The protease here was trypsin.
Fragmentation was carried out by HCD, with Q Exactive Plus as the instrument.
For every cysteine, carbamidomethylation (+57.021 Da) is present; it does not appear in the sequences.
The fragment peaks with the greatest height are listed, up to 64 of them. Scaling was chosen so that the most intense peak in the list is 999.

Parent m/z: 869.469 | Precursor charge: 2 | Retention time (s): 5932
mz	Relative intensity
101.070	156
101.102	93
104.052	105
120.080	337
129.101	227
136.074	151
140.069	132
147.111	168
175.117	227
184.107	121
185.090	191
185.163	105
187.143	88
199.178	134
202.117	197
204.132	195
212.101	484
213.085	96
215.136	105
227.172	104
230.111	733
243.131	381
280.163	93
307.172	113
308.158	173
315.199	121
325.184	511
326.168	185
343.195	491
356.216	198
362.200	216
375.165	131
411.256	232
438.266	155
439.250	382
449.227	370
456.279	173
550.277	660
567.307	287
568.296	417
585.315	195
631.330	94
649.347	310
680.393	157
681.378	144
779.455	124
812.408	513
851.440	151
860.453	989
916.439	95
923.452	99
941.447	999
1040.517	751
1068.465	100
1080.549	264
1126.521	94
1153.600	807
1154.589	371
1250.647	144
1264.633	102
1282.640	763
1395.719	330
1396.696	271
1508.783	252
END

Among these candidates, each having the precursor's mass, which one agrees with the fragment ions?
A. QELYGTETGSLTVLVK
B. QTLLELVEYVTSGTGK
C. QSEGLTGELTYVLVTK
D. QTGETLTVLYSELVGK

B, which is QTLLELVEYVTSGTGK. How many b and y ions does each candidate match? 1 for A, 16 for B, 1 for C and 3 for D.

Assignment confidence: 0.99
Fragment ions: y9 = 941.447 | p-H2O^2 = 860.453 | y11 = 1153.600 | y12 = 1282.640 | y10 = 1040.517 | b2 = 230.111 | y6 = 550.277 | y8 = 812.408 | b3-H2O = 325.184 | b3 = 343.195 | b2-H2O = 212.101 | b5-NH3 = 568.296 | b4-NH3 = 439.250 | internal LE = 243.131 | y5 = 449.227 | y13 = 1395.719 | y7 = 649.347 | b5-H2O = 567.307 | y1-H2O = 129.101 | y4 = 362.200 | internal LLE = 356.216 | a2 = 202.117 | y2 = 204.132 | b5 = 585.315 | b3-NH3 = 326.168 | b4 = 456.279 | y1 = 147.111 | b6-H2O = 680.393 | a1 = 101.070 | b4-H2O = 438.266 | immonium Y = 136.074 | b6-NH3 = 681.378 | internal LL-CO = 199.178 | b7-H2O = 779.455 | a3 = 315.199 | internal TL = 215.136 | internal LL = 227.172 | y12-H2O = 1264.633 | b2-NH3 = 213.085 | y7-H2O = 631.330 | internal TL-CO = 187.143